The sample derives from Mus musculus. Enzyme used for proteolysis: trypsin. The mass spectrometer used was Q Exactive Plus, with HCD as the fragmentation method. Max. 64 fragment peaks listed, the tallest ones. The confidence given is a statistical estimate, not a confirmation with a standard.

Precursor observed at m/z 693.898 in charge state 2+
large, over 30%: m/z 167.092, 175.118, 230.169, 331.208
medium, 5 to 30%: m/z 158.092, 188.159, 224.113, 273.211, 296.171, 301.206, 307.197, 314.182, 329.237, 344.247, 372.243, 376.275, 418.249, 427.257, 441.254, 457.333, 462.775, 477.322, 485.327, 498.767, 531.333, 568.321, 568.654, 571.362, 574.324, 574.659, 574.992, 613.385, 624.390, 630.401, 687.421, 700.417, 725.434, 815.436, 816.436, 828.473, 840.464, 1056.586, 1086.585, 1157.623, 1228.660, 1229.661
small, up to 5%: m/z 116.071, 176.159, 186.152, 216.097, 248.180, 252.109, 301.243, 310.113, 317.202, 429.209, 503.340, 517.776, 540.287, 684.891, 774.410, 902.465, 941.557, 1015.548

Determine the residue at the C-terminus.
It is arginine (R).

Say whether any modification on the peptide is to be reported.
Affirmative: a TMT 6/10/11-plex tag on the N-terminus.

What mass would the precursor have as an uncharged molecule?
Evaluating 2 × (m/z − 1.00728) gives 1385.781 Da.

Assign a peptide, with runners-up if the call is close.
1. [TMT6plex]-AAIQSQLDGVR, 0.99

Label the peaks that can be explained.
y(1) 175.118 | y(3) 331.208 | y(7) 774.410 | y(8) 902.465 | y(9) 1015.548 | y(10) 1086.585 | b(1) 301.206 | b(2) 372.243 | b(3) 485.327 | b(4) 613.385 | b(5) 700.417 | b(6) 828.473 | b(7) 941.557 | b(8) 1056.586 | y(1)-NH3 158.092 | y(3)-NH3 314.182 | y(4)-NH3 429.209 | a(1) 273.211 | a(2) 344.247 | a(3) 457.333 | prec-H2O(2+) 684.891 | int QS 216.097 | whole tag 230.169